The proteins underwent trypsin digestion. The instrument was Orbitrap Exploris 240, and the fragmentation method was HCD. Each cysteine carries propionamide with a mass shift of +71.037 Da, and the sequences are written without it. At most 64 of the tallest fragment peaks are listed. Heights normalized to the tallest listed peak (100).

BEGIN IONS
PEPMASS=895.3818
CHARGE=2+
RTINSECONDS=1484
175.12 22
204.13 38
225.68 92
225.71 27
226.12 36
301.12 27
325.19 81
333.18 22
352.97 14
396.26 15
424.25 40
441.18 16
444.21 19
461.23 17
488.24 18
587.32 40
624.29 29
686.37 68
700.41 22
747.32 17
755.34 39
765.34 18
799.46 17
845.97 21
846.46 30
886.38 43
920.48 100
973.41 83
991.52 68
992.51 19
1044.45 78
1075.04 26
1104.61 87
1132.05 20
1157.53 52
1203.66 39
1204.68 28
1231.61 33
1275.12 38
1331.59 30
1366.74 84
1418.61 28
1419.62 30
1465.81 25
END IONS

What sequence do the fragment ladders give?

The uncharged mass of the precursor at m/z 895.3818 (2+) is 1788.749 Da.

y-ion ladder, read starting at the C-terminus, from H2O plus a proton (19.018):
y2 204.13: +185.11 = maybe G + K; order not shown
y3 333.18: +129.05 = E
y4 461.23: +128.05 = Q
y5 624.29: +163.06 = Y
y6 755.34: +131.05 = M
y7 886.38: +131.04 = M
y8 973.41: +87.03 = S
y9 1044.45: +71.04 = A
y10 1157.53: +113.08 = L/I
y11 1331.59: +174.06 = C(+71.04)
y12 1418.61: +87.02 = S
Gap between the last y ion and the whole peptide (MH+): 371.15 = a gap, not read here

These steps get as far as [371.15 Da]SCLASMMYQE[185.11 Da], leaving the gaps open. L is written for L/I.

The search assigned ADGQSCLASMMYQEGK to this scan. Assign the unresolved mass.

The gap of 371.15 is ADGQ, calculated 371.144.
The gap of 185.11 is GK, calculated 185.116.
Its calculated mass is 1788.748 Da, and the precursor gives 1788.749.

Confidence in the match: secure, 99%
Annotated peaks: 204.13: y2 | 301.12: int DGQ | 333.18: y3 | 441.18: b5-H2O | 444.21: y4-NH3 | 461.23: y4 | 624.29: y5 | 755.34: y6 | 886.38: y7 | 973.41: y8 | 1044.45: y9 | 1157.53: y10 | 1331.59: y11 | 1418.61: y12 | 1419.62: y12 M+1